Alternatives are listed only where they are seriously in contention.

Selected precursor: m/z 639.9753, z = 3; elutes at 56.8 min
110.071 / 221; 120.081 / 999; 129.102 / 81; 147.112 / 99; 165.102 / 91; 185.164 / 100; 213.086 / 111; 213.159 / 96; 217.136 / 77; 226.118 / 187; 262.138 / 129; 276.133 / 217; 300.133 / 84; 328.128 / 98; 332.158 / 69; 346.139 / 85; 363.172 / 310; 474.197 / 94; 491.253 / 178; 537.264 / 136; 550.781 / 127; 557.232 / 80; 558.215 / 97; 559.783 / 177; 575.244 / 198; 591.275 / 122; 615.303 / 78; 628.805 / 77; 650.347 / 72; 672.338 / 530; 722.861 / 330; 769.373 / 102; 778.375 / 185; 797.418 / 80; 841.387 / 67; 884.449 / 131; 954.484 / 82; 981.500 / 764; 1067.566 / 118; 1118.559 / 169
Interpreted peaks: 110.071 is immonium H, 120.081 is immonium F, 129.102 is y1-H2O, 147.112 is y1, 226.118 is int PQ, 262.138 is y2, 276.133 is int FQ, 328.128 is b3-H2O, 332.158 is int PSF, 346.139 is b3, 474.197 is b4, 491.253 is y8²⁺, 537.264 is y4, 550.781 is y9-H2O²⁺, 557.232 is b5-H2O, 558.215 is b5-NH3, 559.783 is y9²⁺, 575.244 is b5, 615.303 is y10-NH3²⁺, 650.347 is y5, 672.338 is y11²⁺, 722.861 is y12²⁺, 778.375 is y13-NH3²⁺, 797.418 is y6, 884.449 is y7, 981.500 is y8, 1118.559 is y9
Proposed peptide: [Gln->pyro-Glu]-QSFQTPQHPSFLFQDK, 0.99
Modifications: cyclisation to pyroglutamate on the N-terminus | Molecular formula: C89H124N22O26 | Protein match: Galectin-3-binding protein (LGALS3BP, Q08380) | Order taken from the database: Q1-F3, P6-Q7, F13-Q14

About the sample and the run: organism=Homo sapiens. Fragmentation technique: HCD.